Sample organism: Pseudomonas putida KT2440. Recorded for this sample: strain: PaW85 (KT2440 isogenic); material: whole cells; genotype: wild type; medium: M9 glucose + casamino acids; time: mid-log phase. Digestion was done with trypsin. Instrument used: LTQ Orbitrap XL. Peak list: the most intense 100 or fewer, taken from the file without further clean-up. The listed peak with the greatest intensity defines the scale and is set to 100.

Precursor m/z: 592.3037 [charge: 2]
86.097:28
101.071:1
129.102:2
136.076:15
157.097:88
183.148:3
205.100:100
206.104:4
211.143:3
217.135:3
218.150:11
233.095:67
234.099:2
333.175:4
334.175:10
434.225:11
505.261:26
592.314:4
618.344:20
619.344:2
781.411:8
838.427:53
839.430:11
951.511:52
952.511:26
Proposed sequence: TMLGYIATDAK
Certainty: 99%
Elemental formula: C52H86N12O17S | Calculated mass: 1182.5955 Da | Mass error: -2.2 ppm | Explained intensity: 81% | Cleavages seen: 8 of 10 | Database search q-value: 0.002 | Protein: Arginine biosynthesis bifunctional protein ArgJ (argJ, P59612) | Protein positions: 189-199 | Taxon: Pseudomonas putida
Peak labels: a2 at 205.100, b2 at 233.095, y8 at 838.427, y9 at 951.511, Imm-L/I at 86.097, y5 at 505.261, y9 M+1 at 952.511, y6 at 618.344, Imm-Y at 136.076, y4 at 434.225, y8 M+1 at 839.430, y2 at 218.150, int LGY at 334.175, y7 at 781.411, a2 M+1 at 206.104, y3 at 333.175, b2 M+1 at 234.099, y6 M+1 at 619.344, y1-H2O at 129.102